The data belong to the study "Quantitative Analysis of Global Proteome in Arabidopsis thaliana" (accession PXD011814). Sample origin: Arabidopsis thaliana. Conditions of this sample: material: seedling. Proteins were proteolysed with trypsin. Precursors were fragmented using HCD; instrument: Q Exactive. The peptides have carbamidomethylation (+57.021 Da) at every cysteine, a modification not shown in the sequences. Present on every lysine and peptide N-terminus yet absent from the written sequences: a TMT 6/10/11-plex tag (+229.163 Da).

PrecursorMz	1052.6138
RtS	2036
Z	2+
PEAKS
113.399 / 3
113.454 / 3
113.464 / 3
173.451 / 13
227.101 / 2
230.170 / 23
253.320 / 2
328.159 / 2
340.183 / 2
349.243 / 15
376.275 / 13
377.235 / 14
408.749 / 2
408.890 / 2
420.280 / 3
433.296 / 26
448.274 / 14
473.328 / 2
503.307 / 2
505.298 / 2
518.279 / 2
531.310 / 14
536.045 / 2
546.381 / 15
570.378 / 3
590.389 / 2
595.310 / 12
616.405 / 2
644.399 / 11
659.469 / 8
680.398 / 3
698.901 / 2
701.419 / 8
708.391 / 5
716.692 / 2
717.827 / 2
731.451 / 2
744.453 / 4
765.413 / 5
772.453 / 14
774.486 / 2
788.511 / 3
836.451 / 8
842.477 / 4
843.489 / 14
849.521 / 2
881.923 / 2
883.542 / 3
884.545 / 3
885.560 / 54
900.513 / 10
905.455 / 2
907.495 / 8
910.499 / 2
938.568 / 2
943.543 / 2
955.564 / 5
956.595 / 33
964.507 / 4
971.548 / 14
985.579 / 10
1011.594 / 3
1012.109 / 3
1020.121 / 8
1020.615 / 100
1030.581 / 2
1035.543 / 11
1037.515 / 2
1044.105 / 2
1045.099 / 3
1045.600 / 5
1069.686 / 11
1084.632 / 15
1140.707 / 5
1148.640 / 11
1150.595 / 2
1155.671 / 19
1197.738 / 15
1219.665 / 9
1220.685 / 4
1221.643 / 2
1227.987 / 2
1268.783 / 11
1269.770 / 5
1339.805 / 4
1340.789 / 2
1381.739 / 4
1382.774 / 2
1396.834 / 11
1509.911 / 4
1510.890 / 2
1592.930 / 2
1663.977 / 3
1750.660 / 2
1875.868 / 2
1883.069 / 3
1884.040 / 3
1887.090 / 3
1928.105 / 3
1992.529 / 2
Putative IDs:
- FAM(+15.99)LGAAGAIAPEILGK 99%
Backbone bonds with an ion: 16 of 16
Order not fixed by the main ion series: none
Peaks accounted for: 227.101: int PE | 230.170: cleaved tag | 340.183: int PEI | 349.243: a1 | 376.275: y1 | 377.235: b1 | 420.280: a2 | 433.296: y2 | 448.274: b2 | 531.310: b3-CH4SO | 546.381: y3 | 595.310: b3 | 644.399: b4-CH4SO | 659.469: y4 | 680.398: a4 | 701.419: b5-CH4SO | 708.391: b4 | 765.413: b5 | 772.453: b6-CH4SO | 788.511: y5 | 836.451: b6 | 843.489: b7-CH4SO | 885.560: y6 | 900.513: b8-CH4SO | 907.495: b7 | 956.595: y7 | 964.507: b8 | 971.548: b9-CH4SO | 1020.615: precursor-CH4SO++ | 1035.543: b9 | 1044.105: precursor-NH3++ | 1069.686: y8 | 1084.632: b10-CH4SO | 1140.707: y9 | 1148.640: b10 | 1155.671: b11-CH4SO | 1197.738: y10 | 1219.665: b11 | 1268.783: y11 | 1339.805: y12 | 1396.834: y13 | 1509.911: y14